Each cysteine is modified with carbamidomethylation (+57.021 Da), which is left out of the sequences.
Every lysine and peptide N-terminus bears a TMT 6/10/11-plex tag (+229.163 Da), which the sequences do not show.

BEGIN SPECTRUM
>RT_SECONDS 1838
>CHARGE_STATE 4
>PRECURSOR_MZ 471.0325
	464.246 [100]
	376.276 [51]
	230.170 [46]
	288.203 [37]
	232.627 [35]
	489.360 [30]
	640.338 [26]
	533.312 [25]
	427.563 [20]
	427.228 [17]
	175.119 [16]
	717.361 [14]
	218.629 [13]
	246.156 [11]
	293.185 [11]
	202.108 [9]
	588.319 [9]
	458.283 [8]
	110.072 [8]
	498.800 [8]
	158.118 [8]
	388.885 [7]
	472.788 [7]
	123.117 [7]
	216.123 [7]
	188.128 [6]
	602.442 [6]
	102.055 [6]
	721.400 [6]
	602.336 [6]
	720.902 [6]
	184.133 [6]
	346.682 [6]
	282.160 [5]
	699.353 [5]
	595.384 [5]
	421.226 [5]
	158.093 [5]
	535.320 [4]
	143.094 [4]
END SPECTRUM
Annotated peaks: 102.055 is immonium E, 110.072 is immonium H, 230.170 is cleaved tag, 232.627 is b2(2+), 282.160 is b3(2+), 346.682 is b4(2+), 376.276 is y1, 388.885 is b6(3+), 427.228 is b7(3+), 427.563 is b7(3+)+i, 464.246 is b2, 489.360 is y2, 535.320 is a3, 588.319 is internal-KDD, 595.384 is y6(2+), 602.336 is internal-EKD, 602.442 is y3, 640.338 is b7(2+), 717.361 is internal-EKDD
What it could be:
#1 D[Dehydrated]HVEKDDIIK, fairly high
PTMs: dehydration on D1
Molecular formula: C76[13C]12H144N17[15N]3O24
Calculated mass: 1880.0976 Da
Precursor error: +1.7 ppm
Explained intensity: 66%
Bond coverage: 7 of 9
Protein: Kelch-like protein 41 (Klhl41, A2AUC9)
Residues: 234-243

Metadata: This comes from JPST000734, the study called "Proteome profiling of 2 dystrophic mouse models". The analysed material came from Mus musculus. Recorded for this sample: strain: C57BL/6 background; material: tibialis anterior muscle; health: mixed: healthy and Duchenne muscular dystrophy models; time: 16 weeks of age; multiplexed genotypes: wild type, mdx, mdx52 (3 mice each); fraction: IEF fraction 60. Enzyme used for proteolysis: trypsin. Acquisition: HCD on Q Exactive.